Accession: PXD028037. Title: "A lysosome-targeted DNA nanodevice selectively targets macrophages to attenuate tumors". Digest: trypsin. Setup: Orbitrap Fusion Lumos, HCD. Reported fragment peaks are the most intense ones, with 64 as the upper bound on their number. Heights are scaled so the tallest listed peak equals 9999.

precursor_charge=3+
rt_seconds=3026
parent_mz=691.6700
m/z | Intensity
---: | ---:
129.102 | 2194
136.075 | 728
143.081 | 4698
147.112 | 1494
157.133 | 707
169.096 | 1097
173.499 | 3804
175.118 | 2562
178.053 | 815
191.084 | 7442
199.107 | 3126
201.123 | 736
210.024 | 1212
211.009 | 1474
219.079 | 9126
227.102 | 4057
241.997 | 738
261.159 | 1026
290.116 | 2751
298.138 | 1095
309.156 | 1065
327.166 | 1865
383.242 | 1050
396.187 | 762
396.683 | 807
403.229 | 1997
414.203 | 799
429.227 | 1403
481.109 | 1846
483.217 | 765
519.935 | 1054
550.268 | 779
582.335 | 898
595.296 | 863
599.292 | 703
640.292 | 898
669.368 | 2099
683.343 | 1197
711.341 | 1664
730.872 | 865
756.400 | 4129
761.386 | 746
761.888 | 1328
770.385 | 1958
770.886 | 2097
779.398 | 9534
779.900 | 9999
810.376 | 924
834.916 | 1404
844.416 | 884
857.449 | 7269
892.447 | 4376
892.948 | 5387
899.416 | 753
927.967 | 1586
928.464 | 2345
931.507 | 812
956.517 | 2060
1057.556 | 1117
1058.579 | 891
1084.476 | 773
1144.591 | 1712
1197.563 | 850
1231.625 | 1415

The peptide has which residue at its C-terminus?
Lysine (K)

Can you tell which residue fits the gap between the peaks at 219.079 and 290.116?
Observed difference: 71.037. Matching residue: alanine (A). Residue mass: 71.037.

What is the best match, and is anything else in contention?
SMAPEPTQSSTVTSSAQHVK - 99%

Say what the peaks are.
147.112,y1 +K
383.242,y3 +HV
582.335,y5 +AQ
669.368,y6 +S
756.400,y7 +S
857.449,y8 +T
429.227,y8++
956.517,y9 +V
1057.556,y10 +T
1144.591,y11 +S
1231.625,y12 +S
730.872,y14++ +TQ
779.398,y15++ +P
892.447,y17++ +PE
595.296,y17+++
927.967,y18++ +A
219.079,b2 +SM
290.116,b3 +A
129.102,y1-H2O
770.385,y15-H2O++
770.886,y15-NH3++
834.916,y16-H2O++
191.084,a2
169.096,int. AP
199.107,int. PT
201.123,int. TV
227.102,int. PE
298.138,int. APE
309.156,int. PTQ-H2O
327.166,int. PTQ
640.292,int. PEPTQS
779.900,y15++ isotope
892.948,y17++ isotope
928.464,y18++ isotope